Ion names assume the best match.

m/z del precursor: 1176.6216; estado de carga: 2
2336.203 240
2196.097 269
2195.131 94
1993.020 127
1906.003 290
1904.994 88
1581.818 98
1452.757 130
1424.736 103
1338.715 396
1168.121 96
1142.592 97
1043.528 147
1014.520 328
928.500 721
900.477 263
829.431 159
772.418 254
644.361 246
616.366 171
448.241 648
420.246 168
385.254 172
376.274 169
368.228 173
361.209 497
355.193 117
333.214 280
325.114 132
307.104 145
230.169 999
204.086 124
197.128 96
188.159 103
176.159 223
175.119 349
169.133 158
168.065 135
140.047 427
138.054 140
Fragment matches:
ion	m/z
whole tag	230.169
y9	928.500
b2	448.241
b1	361.209
y13	1338.715
y1	175.119
b7	1014.520
a1	333.214
b6	900.477
b5	772.418
b4	644.361
y3-NH3	368.228
y3	385.254
a4	616.366
a2	420.246
y8	829.431
internal-PV-CO	169.133
y10	1043.528
y14	1452.757
b11	1424.736
y11	1142.592
internal-PV	197.128
y18	1904.994
Call: (+229.16)-MSPVQQNPVVDVGAGMQPLR (confidence 0.98)
Molecular formula: C98[13C]4H171N28[15N]O30S2 | Precursor error: -0.3 ppm | Matched intensity: 69% | Bond coverage: 12 of 19 | Protein match: Protein DD3-3 (NEMVEDRAFT_v1g237252, A7SGR6) | Position in protein: 404-423 | Neutral mass: 2351.229 Da | Residues whose order the peaks leave open: P3-V4, P8-V9, G13-Q17, P18-L19

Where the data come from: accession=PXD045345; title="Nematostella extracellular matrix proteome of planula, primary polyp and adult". Sample organism: Nematostella vectensis. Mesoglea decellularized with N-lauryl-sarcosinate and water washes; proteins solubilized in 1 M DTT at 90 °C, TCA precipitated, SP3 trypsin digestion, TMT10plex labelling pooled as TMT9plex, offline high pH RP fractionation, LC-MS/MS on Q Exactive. Sample conditions: material: decellularized mesoglea (extracellular matrix). Enzyme: trypsin. The mass spectrometer used for acquisition was Q Exactive.